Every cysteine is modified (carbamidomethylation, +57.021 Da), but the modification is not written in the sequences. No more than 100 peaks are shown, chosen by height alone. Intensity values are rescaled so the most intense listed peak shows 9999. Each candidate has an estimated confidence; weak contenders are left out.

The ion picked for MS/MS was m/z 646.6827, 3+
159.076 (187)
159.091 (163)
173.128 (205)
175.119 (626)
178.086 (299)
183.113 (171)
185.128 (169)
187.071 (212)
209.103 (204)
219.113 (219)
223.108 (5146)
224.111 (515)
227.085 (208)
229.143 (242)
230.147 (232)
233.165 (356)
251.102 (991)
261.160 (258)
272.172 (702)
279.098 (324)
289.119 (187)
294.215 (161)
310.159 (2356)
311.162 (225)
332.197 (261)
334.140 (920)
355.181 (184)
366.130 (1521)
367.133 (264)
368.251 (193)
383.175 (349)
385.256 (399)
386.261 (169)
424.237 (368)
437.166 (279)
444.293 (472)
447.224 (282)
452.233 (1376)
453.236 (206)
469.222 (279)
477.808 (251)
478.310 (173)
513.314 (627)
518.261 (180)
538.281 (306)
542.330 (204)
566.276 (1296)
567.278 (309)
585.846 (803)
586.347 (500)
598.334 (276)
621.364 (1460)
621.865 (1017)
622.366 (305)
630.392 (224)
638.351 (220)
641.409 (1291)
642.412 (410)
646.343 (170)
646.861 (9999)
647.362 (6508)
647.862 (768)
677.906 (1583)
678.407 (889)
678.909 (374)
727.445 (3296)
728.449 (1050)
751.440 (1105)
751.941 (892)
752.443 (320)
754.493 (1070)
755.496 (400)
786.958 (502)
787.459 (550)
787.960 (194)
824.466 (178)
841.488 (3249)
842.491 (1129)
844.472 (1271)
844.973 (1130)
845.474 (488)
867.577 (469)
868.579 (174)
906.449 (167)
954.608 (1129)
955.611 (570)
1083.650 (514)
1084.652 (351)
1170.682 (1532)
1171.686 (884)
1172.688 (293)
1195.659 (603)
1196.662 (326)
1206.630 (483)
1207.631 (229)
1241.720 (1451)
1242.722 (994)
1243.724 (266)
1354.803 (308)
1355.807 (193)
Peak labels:
- y1, 175.119
- y2, 272.172
- y3, 385.256
- y4, 513.314
- y5, 641.409
- y6, 754.493
- y7, 867.577
- y8, 954.608
- y8(2+), 477.808
- y9, 1083.650
- y9(2+), 542.330
- y10, 1170.682
- y10(2+), 585.846
- y11, 1241.720
- y11(2+), 621.364
- y12, 1354.803
- y12(2+), 677.906
- y13(2+), 751.440
- y14(2+), 786.958
- y15(2+), 844.472
- b2, 251.102
- b3, 366.130
- b4, 437.166
- a2, 223.108
- AS internal, 159.076
- LA internal, 185.128
- DA internal, 187.071
- AF internal, 219.113
- FL-28 internal, 233.165
- FL internal, 261.160
- YD internal, 279.098
- AFL internal, 332.197
- DAF internal, 334.140
- DAFL internal, 447.224
- a2+i, 224.111
- b3+i, 367.133
- y3+i, 386.261
- y8(2+)+i, 478.310
- y10(2+)+i, 586.347
- y11(2+)+i, 621.865
- y11(2+)+2i, 622.366
- y5+i, 642.412
- y12(2+)+i, 678.407
- y12(2+)+2i, 678.909
- y13(2+)+i, 751.941
- y13(2+)+2i, 752.443
- y6+i, 755.496
- y14(2+)+i, 787.459
- y14(2+)+2i, 787.960
- y15(2+)+i, 844.973
- y15(2+)+2i, 845.474
- y7+i, 868.579
- y8+i, 955.611
- y9+i, 1084.652
- y10+i, 1171.686
- y10+2i, 1172.688
- y11+i, 1242.722
- y11+2i, 1243.724
- y12+i, 1355.807
Candidate sequences:
1. SYDAFLASESLIKQIPR, probability 0.99
Mods: none
Precursor mass error: +0.2 ppm
Bond coverage: 15 of 16
Organism: Drosophila melanogaster
Precursor neutral mass: 1937.026 Da
Order not fixed by the main ion series: S1-Y2

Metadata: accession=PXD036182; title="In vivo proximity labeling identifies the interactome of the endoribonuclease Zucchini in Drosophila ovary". Material from Drosophila melanogaster was analysed. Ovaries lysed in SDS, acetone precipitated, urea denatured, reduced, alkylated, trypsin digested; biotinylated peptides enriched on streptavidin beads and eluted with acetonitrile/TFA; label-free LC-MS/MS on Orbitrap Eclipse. Sample details: material: ovary; genotype: transgenic Zucchini-TurboID; treatment: bait: Zucchini-TurboID; extract: streptavidin-enriched biotinylated peptides. The protein sample was treated with trypsin for digestion. Fragmentation by HCD; spectra measured on Orbitrap Eclipse.